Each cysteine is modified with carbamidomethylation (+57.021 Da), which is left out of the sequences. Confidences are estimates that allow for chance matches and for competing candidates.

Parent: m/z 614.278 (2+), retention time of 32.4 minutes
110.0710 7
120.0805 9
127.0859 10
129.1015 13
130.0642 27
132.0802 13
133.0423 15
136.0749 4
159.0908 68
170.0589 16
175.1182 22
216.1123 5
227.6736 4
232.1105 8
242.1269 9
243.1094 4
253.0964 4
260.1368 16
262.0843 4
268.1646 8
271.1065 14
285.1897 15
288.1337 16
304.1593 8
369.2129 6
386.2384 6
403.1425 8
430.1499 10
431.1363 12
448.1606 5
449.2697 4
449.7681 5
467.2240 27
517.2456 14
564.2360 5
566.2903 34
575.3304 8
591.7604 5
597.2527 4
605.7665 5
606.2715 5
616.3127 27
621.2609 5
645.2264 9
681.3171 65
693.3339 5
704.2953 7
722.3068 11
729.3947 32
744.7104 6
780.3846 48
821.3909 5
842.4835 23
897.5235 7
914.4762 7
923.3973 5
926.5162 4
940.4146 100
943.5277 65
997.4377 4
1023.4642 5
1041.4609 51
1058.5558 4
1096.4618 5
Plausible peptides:
* WTCVDVYER (confidence 90%)
Modified residues: only the fixed ones
Explained intensity: 51%
Backbone bonds with an ion: 8 of 8
From protein: TSC22 domain family protein 4 (TSC22D4, Q9Y3Q8)
Position in protein: 90-98
Species: Homo sapiens
Assigned peaks:
940.4146	y7
159.0908	imm(W)
681.3171	y5
1041.4609	y8
780.3846	y6
566.2903	y4
467.2240	y3
175.1182	y1
288.1337	b2
260.1368	a2
133.0423	imm(C(cam))
430.1499	b3-H2O
304.1593	y2
606.2715	parent-NH3^2 13C
605.7665	parent-NH3^2
448.1606	b3
262.0843	internal TC
136.0749	imm(Y)
Probable co-eluting peptide: RYEDGTISSNATHVEHPLCPPKPGFVR/5 at m/z 613.70, with b4 564.2360, y5 575.3304, b5 621.2609, b6 722.3068, y8 897.5235

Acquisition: The material is from Homo sapiens. Protease: trypsin. Data were collected with HCD fragmentation on Orbitrap Exploris 480.